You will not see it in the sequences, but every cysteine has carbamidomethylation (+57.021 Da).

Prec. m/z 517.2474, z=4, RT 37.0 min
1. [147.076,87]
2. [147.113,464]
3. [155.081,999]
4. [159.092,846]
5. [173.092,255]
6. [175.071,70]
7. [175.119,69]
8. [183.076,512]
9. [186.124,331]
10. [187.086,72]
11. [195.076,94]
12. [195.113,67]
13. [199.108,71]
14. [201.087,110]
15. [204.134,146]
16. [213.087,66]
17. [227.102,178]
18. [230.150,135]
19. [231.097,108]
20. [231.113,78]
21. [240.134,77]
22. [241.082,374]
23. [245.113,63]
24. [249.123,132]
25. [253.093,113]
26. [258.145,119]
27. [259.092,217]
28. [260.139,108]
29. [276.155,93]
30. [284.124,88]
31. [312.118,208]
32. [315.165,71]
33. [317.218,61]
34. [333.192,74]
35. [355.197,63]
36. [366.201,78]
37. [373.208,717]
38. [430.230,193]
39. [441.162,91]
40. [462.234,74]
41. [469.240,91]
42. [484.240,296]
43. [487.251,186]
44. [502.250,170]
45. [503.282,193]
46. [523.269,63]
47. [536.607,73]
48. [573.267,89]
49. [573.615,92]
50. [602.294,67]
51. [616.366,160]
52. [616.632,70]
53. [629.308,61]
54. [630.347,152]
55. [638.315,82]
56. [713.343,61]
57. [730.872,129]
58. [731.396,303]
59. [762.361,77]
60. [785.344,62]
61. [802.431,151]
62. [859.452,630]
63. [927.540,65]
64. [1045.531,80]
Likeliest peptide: EAEEFGKETWGATKEPEK
How sure: secure, 99%
Formula: C91H136N22O33
Calculated monoisotopic mass: 2064.9640 Da
Precursor mass error: -1.7 ppm
Intensity explained: 68%
Backbone bonds with an ion: 13 of 17
Observed mass: 2064.960 Da
Marked peaks: imm(W) at 159.092; y3 at 373.208; y8 at 859.452; b2-H2O at 183.076; y1 at 147.113; int EE-H2O at 241.082; int GK at 186.124; y6 at 731.396; y4-H2O at 484.240; a2 at 173.092; int EE at 259.092; b3-H2O at 312.118; y8 2+ at 430.230; int EP at 227.102; y4 at 502.250; y5 at 630.347; y7 at 802.431; int TK at 230.150; y13 2+ at 730.872; y2-H2O at 258.145; b2 at 201.087; int ET at 231.097; y2 at 276.155; b4-H2O at 441.162; y11 2+ at 638.315; y9 at 1045.531; y6 2+ at 366.201; int FGK at 333.192; int EFGK at 462.234; y14 3+ at 536.607; int EP-CO at 199.108; int GKE at 315.165; int ET-H2O at 213.087; y3-H2O at 355.197; y9 2+ at 523.269; y11-H2O 2+ at 629.308

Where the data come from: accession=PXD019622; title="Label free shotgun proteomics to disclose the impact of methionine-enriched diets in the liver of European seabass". Sampled organism(s): Dicentrarchus labrax. Sample details: material: liver; time: 85 days of feeding. Cleavage enzyme: trypsin. Run on Q Exactive.